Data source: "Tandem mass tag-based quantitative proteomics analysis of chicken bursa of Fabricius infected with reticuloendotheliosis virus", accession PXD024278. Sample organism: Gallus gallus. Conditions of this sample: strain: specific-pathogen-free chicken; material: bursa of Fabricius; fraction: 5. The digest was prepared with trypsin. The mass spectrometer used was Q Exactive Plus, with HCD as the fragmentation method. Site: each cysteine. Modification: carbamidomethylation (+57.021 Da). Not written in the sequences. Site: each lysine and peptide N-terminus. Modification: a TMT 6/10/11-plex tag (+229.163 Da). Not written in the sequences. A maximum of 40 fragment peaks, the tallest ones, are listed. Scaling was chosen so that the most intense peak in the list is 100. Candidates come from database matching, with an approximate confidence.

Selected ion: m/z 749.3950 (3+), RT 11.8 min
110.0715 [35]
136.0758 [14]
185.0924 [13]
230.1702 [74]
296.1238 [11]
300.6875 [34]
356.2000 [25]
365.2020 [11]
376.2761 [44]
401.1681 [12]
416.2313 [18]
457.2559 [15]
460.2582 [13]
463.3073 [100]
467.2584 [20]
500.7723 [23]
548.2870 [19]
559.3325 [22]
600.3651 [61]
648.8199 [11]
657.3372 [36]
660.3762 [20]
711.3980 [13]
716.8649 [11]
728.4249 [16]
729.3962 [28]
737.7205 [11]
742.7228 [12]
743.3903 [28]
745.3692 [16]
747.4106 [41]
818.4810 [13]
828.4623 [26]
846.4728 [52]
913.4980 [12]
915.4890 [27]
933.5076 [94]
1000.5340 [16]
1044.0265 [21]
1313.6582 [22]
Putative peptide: ETVTSVSPSESGQQHSK (firm)
Formula: C88[13C]8H158N24[15N]2O35
Calculated mass: 2245.1592 Da
Error: +1.8 ppm
Share of listed intensity explained: 85%
Bonds covered: 12 of 16
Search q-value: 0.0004
From protein: SEC23-interacting protein (SEC23IP, A0A8V0XG70)
Residues: 847-863
Protein's organism: Gallus gallus
Observed mass: 2245.163 Da
Peak identities:
  376.28 y1
  463.31 y2
  600.37 y3
  300.69 y3^2
  728.42 y4
  913.50 y6
  457.26 y6^2
  1000.53 y7
  500.77 y7^2
  1313.66 y10
  657.34 y10^2
  460.26 b2
  559.33 b3
  660.38 b4
  747.41 b5
  846.47 b6
  933.51 b7
  711.40 y4-17
  356.20 y4-17^2
  648.82 y10-17^2
  729.40 b5-18
  828.46 b6-18
  915.49 b7-18
  818.48 a6
  743.39 precursor-18^3
  185.09 internal-SP
  401.17 internal-SPSE
  110.07 imm. H
  230.17 cleaved tag